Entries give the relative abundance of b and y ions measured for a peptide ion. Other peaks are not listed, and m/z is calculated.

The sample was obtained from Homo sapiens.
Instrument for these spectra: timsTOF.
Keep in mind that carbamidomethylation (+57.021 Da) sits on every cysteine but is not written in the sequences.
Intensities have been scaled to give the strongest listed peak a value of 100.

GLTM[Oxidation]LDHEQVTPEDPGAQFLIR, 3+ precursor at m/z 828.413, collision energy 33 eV
(451.266, 54) [y8++] (521.237, 52) [b9++] (570.771, 50) [b10++] (621.295, 40) [b11++] (621.828, 100) [y11++] (669.822, 22) [b12++] (672.351, 51) [y12++] (747.451, 31) [y6] (791.856, 48) [b14++] (901.525, 58) [y8]
(913.408, 34) [b8] (1016.552, 25) [y9] (1041.467, 16) [b9] (1140.535, 36) [b10] (1241.583, 7) [b11] (1242.648, 12) [y11]

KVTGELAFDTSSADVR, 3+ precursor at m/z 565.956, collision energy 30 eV
(274.145, 46) [y5++] (274.187, 25) [y2] (329.218, 54) [b3] (368.185, 89) [y7++] (460.251, 47) [y4] (481.253, 45) [b9++] (547.283, 57) [y5] (591.293, 100) [y11++] (628.366, 74) [b6] (634.315, 35) [y6]
(699.404, 72) [b7] (734.849, 27) [y14++] (735.363, 74) [y7] (784.384, 51) [y15++] (850.390, 39) [y8] (961.499, 18) [b9] (997.458, 61) [y9] (1062.547, 71) [b10]

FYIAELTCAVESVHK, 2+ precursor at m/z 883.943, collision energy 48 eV
(284.172, 43) [y2] (311.139, 45) [b2] (495.260, 100) [b4] (599.315, 17) [y5] (624.303, 33) [b5] (929.451, 6) [y8] (1030.499, 40) [y9] (1143.583, 26) [y10] (1272.625, 38) [y11] (1343.662, 23) [y12]

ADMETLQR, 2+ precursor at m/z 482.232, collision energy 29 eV
(303.178, 31) [y2] (318.112, 9) [b3] (416.262, 79) [y3] (517.309, 100) [y4] (548.202, 19) [b5] (646.352, 26) [y5] (661.286, 14) [b6] (777.392, 48) [y6] (892.419, 12) [y7]

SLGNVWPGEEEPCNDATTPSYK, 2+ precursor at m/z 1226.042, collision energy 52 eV
(471.256, 100) [b5] (494.261, 52) [y4] (595.309, 37) [y5] (657.336, 54) [b6] (696.356, 32) [y6] (767.393, 20) [y7] (996.463, 69) [y9] (1198.537, 17) [b11] (1253.547, 30) [y11] (1382.589, 27) [y12]

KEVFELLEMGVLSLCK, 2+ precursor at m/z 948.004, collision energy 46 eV
(420.228, 13) [y3] (504.282, 69) [b4] (507.260, 58) [y4] (620.344, 78) [y5] (633.324, 56) [b5] (746.408, 88) [b6] (776.433, 100) [y7] (859.492, 86) [b7] (907.474, 53) [y8] (1036.517, 58) [y9]
(1149.601, 23) [y10] (1176.597, 87) [b10] (1262.685, 58) [y11] (1391.727, 13) [y12]

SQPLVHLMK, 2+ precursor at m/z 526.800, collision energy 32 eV
(278.153, 60) [y2] (391.237, 93) [y3] (528.296, 100) [y4] (627.365, 67) [y5] (740.449, 56) [y6] (837.502, 75) [y7]

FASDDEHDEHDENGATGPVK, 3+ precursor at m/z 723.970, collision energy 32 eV
(562.770, 66) [y11++] (649.731, 100) [b11++] (665.241, 41) [b6] (714.253, 32) [b12++] (743.405, 15) [y8] (753.334, 44) [y14++] (802.300, 16) [b7] (817.856, 16) [y15++] (872.447, 10) [y9] (914.338, 10) [b17++]
(917.327, 44) [b8] (932.883, 50) [y17++] (962.864, 44) [b18++] (976.399, 58) [y18++] (987.474, 75) [y10] (1012.399, 8) [b19++] (1046.370, 7) [b9] (1253.576, 29) [y12]

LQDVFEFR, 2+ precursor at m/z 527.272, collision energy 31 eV
(242.150, 40) [b2] (322.187, 51) [y2] (451.230, 32) [y3] (598.298, 69) [y4] (697.367, 87) [y5] (812.394, 55) [y6] (940.452, 100) [y7]

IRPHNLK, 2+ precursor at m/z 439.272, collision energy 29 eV
(374.240, 56) [y3] (504.304, 55) [b4] (511.299, 85) [y4] (608.352, 100) [y5] (618.347, 71) [b5] (731.431, 52) [b6]

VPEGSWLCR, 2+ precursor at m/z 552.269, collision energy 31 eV
(335.150, 58) [y2] (448.234, 20) [y3] (470.225, 42) [b5] (634.313, 54) [y4] (721.345, 46) [y5] (778.366, 100) [y6] (907.409, 45) [y7] (1004.462, 24) [y8]

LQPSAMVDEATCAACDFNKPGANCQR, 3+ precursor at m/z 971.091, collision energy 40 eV
(242.150, 100) [b2] (497.272, 70) [b5] (596.288, 47) [y10++] (628.312, 76) [b6] (727.381, 75) [b7] (802.362, 83) [y7] (935.393, 70) [y16++] (971.450, 85) [b9] (1142.481, 74) [y20++] (1208.001, 63) [y21++]
(1335.562, 93) [y24++]